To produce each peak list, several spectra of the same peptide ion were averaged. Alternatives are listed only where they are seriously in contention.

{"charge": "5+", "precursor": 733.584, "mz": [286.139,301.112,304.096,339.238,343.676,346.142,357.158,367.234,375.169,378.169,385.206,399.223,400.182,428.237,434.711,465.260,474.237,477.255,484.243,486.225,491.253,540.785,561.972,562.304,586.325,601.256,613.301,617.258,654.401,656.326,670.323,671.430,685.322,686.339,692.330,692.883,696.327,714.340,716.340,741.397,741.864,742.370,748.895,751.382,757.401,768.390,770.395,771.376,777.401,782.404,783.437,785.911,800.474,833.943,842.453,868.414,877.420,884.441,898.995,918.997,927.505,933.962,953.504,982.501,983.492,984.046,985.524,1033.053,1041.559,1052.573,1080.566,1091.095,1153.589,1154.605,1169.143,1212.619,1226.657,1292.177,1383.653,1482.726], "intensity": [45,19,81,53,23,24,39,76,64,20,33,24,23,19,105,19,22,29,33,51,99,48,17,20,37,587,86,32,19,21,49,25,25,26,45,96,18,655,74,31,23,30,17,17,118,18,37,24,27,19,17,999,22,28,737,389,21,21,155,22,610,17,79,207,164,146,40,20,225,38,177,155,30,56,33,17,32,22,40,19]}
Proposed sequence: VRDDDIPGLVMDGVVDLGIIGEN(deam)VLEEELLNRR, probability 0.60 or VR(cit)DDDIPGLVMDGVVDLGIIGENVLEEELLNRR, probability 0.30
Too few site-determining ions to place the modification firmly.
Species: Escherichia coli
Annotated peaks for the first candidate:
| m/z | ion |
|---|---|
| 286.139 | internal DLG |
| 304.096 | internal MDG |
| 346.142 | internal VMD |
| 367.234 | internal PGLV |
| 385.206 | internal VDLG |
| 399.223 | internal DLGI |
| 428.237 | y3-NH3 |
| 434.711 | b8++ |
| 465.260 | y7++ |
| 486.225 | b4 |
| 491.253 | b9++ |
| 540.785 | b10++ |
| 562.304 | y14+++ |
| 586.325 | y9++ |
| 601.256 | b5 |
| 613.301 | internal PGLVMD |
| 654.401 | y5-NH3 |
| 671.430 | y5 |
| 686.339 | a6 |
| 692.330 | b13++ |
| 696.327 | b6-H2O |
| 714.340 | b6 |
| 741.864 | b14++ |
| 742.370 | b14++ M+1 |
| 777.401 | y13-H2O++ |
| 800.474 | y6 |
| 833.943 | y14-H2O++ |
| 868.414 | b8 |
| 918.997 | y16-H2O++ |
| 933.962 | b18++ |
| 1033.053 | y18-H2O++ |
| 1052.573 | a10 |
| 1080.566 | b10 |
| 1154.605 | y9-NH3 |
| 1383.653 | b13 |
| 1482.726 | b14 |

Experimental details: In terms of species, the sample is from Escherichia coli. Precursors were fragmented using HCD.